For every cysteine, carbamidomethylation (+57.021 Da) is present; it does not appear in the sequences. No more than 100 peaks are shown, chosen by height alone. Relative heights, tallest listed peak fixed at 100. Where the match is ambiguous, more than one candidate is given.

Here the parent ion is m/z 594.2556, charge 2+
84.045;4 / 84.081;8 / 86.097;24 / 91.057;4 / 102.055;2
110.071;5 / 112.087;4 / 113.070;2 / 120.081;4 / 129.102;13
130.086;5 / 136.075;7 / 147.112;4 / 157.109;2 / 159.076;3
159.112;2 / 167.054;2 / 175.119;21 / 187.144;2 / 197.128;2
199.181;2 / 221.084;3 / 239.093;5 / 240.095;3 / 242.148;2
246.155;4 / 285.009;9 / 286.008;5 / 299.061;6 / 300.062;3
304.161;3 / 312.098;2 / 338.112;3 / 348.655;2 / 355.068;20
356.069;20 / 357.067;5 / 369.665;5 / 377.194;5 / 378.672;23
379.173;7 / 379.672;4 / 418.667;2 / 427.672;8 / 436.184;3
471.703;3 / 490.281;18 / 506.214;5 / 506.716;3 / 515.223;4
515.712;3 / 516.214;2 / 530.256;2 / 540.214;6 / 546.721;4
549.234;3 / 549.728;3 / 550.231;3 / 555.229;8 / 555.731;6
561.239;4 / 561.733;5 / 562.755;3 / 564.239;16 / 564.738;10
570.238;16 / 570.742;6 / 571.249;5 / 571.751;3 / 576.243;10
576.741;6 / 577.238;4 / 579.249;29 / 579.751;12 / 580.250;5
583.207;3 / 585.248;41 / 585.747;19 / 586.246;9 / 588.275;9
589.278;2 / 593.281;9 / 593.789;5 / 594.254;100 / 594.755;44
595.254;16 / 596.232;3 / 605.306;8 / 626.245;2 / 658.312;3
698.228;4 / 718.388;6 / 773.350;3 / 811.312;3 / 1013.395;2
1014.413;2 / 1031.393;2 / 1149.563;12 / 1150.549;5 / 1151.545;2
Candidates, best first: {"ASSADIDLMAR and a calcium ion in place of two protons (+37.947 Da), position not fixed by the fragments": "90%"}
Taxon: Bacillus atrophaeus
Explained peaks: imm(L/I) (86.10) | imm(R-NH3) (112.09) | y1-H2O (157.11) | b2 (159.08) | y1 (175.12) | y2 (246.16) | y3 (377.19) | y7-NH3++ (427.67) | y7++ (436.18) | y8++ (471.70) | y4 (490.28) | y9-H2O++ (506.21) | y9-H2O++ M+1 (506.72) | y9++ (515.22) | y10-H2O++ (549.73) | y10-H2O++ M+1 (550.23) | b6 (583.21) | prec-H2O++ (585.25) | prec-H2O++ M+1 (585.75) | prec-H2O++ M+2 (586.25) | y5-NH3 (588.28) | y5-NH3 M+1 (589.28) | prec++ (594.25) | prec++ M+1 (594.76) | prec++ M+2 (595.25) | y5 (605.31) | b7 (698.23) | y6 (718.39) | b8 (811.31) | b10 (1013.40)

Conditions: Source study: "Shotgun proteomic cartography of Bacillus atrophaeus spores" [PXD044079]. The sample was taken from Bacillus atrophaeus ATCC 9372. Sample details: strain: ATCC 9372; material: spores; extract: SDS-PAGE single band, trypsin digest. Protease: trypsin. These spectra were measured on Q Exactive HF.